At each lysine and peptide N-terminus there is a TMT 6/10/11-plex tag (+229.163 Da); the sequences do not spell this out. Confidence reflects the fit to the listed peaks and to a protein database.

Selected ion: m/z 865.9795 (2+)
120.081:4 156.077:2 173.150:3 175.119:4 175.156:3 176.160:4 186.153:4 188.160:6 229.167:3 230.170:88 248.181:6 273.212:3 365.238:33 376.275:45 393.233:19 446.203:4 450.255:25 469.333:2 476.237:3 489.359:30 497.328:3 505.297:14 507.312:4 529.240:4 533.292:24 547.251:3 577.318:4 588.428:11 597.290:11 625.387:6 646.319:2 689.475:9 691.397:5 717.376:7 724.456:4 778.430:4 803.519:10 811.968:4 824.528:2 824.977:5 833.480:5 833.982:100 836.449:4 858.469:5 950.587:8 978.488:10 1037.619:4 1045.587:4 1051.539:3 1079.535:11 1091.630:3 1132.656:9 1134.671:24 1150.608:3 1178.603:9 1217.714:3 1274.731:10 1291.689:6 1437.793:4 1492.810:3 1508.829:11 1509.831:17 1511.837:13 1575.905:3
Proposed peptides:
  YGM(+15.99)PSFNTVLK (99%)
Elemental formula: C74[13C]8H129N15[15N]2O21S; Monoisotopic mass: 1729.9479 Da; Precursor error: -2.0 ppm; Explained intensity: 73%; Cleavages seen: 10 of 10; Precursor neutral mass: 1729.944 Da
Peak identities: 376.275 y1 | 489.359 y2 | 588.428 y3 | 689.475 y4 | 803.519 y5 | 950.587 y6 | 1037.619 y7 | 1134.671 y8 | 393.233 b1 | 450.255 b2 | 597.290 b3 | 1217.714 y9-CH4SO | 1274.731 y10-CH4SO | 533.292 b3-CH4SO | 717.376 b5-CH4SO | 978.488 b7-CH4SO | 1079.535 b8-CH4SO | 1178.603 b9-CH4SO | 1291.689 b10-CH4SO | 365.238 a1 | 833.982 prec-CH4SO++ | 446.203 int PSFN | 547.251 int PSFNT | 646.319 int PSFNTV | 120.081 Imm-F | 230.170 tag ion

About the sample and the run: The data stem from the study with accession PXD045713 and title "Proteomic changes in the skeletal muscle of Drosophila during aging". The material is from Drosophila melanogaster. Recorded for this sample: run type: fraction series; strain: w1118; material: thorax (skeletal muscle), male; mixed conditions: age 1 week and 8 weeks; fraction: 12. The proteins were cleaved with trypsin. Which instrument and fragmentation? Orbitrap Fusion and HCD.